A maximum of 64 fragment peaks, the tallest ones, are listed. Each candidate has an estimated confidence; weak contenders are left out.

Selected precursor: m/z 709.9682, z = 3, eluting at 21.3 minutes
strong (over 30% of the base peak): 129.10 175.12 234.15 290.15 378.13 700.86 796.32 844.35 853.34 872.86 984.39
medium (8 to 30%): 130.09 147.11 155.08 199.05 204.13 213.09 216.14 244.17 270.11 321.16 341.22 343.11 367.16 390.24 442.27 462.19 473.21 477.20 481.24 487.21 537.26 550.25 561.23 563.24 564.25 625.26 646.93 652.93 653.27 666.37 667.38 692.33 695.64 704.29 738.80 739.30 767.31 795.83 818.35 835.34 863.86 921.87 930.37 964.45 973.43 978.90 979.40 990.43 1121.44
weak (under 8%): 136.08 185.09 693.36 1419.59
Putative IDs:
#1 (carb)-KPDGPGGGPGGSHMGGNYGDDR, secure, 99%
Molecular formula: C85H126N30O33S
Theoretical neutral mass: 2126.8824 Da
Backbone bonds with an ion: 16 of 21
Protein: RNA-binding protein FUS (FUS, P35637)
Measured neutral mass: 2126.883 Da
Stretches of unproven order: G8-S12, G19-D20
Ion assignments:
- imm. Y, 136.08
- internal-GP, 155.08
- y1, 175.12
- internal-PD-28, 185.09
- internal-PD, 213.09
- internal-PDG, 270.11
- y2, 290.15
- b3-17, 367.16
- y4, 462.19
- y10^2, 561.23
- b13-17^2, 564.25
- y5, 625.26
- y21^3, 652.93
- y21^3 M+1, 653.27
- precursor-17^3, 704.29
- y15^2, 738.80
- y6, 739.30
- y16^2, 767.31
- y17^2, 795.83
- y7, 796.32
- y18^2, 844.35
- y8, 853.34
- y19-18^2, 863.86
- y19^2, 872.86
- y20^2, 930.37
- y21^2, 978.90
- y21^2 M+1, 979.40
- y9, 984.39
- b12-17, 990.43
- y10, 1121.44

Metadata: The sample under study is from Homo sapiens. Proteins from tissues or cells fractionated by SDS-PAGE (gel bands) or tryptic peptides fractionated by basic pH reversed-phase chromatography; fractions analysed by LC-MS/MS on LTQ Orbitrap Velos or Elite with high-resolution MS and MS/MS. Ion dissociation was performed by HCD.